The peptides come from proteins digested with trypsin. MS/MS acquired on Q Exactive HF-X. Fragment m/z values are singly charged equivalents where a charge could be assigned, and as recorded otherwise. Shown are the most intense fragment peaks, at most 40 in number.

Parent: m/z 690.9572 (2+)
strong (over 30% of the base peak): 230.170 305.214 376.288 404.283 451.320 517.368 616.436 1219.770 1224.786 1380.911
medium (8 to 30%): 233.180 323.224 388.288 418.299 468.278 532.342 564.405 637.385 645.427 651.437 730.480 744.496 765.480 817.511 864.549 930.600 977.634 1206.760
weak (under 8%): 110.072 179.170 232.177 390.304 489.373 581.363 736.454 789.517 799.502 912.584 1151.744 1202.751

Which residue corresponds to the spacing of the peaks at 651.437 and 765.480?
For a gap of 114.043, the match is asparagine (N), with residue mass 114.043.

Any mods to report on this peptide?
Modified: yes (a TMTpro tag on the N-terminus and a TMTpro tag on K7).

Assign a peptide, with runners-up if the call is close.
[+304.2071]-VIVNSLK[+304.2071]
Est. probability: 99%
Other candidates: n/a

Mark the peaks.
intact tag (305.214); a1 (376.288); b1 (404.283); y1 (451.320); a2 (489.373); b2 (517.368); y2 (564.405); b3 (616.436); y3 (651.437); b4 (730.480); y4 (765.480); a5 (789.517); b5-H2O (799.502); b5 (817.511); y5 (864.549); b6-H2O (912.584); b6 (930.600); y6 (977.634); parent (1380.911)

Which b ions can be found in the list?
b1, b2, b3, b4, b5 and b6.

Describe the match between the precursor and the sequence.
The computed m/z is 690.9571; the error is therefore +0.1 ppm.

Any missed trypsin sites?
No.

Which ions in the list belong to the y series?
y1, y2, y3, y4, y5 and y6.